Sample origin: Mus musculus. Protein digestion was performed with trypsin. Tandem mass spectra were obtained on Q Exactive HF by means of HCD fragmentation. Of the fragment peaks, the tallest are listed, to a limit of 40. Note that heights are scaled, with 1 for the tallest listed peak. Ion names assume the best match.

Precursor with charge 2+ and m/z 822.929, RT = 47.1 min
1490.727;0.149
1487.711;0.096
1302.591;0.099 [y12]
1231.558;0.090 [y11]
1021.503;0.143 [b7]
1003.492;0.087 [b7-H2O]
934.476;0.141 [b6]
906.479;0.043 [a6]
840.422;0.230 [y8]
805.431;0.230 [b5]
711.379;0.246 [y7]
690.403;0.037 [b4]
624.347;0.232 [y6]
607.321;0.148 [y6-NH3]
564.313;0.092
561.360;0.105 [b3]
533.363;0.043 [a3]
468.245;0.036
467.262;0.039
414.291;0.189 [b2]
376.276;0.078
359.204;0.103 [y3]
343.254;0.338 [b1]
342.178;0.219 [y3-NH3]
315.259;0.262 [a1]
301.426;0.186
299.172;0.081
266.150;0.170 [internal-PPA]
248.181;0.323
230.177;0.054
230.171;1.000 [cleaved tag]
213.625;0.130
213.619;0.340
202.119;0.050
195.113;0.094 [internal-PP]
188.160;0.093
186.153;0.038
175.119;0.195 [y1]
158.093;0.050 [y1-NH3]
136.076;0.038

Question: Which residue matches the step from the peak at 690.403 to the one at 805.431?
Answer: Gap 115.028: aspartate (D), residue mass 115.027.

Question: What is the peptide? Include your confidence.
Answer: (tmt)-LAFEDESPPAPSR (high, 99%)

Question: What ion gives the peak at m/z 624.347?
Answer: The ion y6 accounts for m/z 624.347: the last 6 residues (PPAPSR), charge 1+.

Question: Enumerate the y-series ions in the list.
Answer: y1, y3, y6, y7, y8, y11 and y12.

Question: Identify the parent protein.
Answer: Glutamate receptor ionotropic, NMDA 2D (Grin2d, Q03391), residues 1043 to 1055.

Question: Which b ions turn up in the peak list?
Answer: b1, b2, b3, b4, b5, b6 and b7.